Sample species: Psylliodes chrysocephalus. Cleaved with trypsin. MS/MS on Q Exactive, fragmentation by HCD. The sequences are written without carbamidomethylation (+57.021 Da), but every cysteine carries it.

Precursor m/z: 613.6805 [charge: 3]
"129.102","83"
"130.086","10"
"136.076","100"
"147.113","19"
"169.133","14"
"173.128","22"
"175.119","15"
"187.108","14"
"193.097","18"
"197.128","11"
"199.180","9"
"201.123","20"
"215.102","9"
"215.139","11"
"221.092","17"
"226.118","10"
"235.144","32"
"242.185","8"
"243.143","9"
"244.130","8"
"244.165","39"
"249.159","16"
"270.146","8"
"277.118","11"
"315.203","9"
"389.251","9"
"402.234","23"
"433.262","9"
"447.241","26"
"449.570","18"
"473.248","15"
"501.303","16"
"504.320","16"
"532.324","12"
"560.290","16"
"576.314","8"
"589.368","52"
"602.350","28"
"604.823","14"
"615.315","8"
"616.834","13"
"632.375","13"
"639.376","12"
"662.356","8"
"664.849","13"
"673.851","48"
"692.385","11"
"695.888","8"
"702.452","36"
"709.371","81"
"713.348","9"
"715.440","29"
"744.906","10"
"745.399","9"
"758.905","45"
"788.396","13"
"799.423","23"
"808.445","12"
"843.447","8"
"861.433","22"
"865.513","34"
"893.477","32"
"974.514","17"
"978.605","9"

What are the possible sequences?
LKDVFEELYISLNKK
Confidence: 99%

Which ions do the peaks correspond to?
{"imm. Y": 136.08, "y1-H2O": 129.10, "y5": 589.37, "y6": 702.45, "y7": 865.51, "y13 2+": 799.42, "b7": 861.43, "y1": 147.11, "b8": 974.51, "b9-H2O 2+": 560.29, "b10-H2O 2+": 616.83, "y11 2+": 692.39, "y1-NH3": 130.09, "y3": 389.25, "y8": 978.61, "y7 2+": 433.26, "b2": 242.19}

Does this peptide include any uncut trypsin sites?
2 left uncut: after K2 and K14.

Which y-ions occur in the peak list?
y1, y3, y5, y6, y7, y8, y11 and y13.

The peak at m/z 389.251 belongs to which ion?
The peak at m/z 389.251 comes from y3, that is, the last 3 residues (NKK), charge 1+.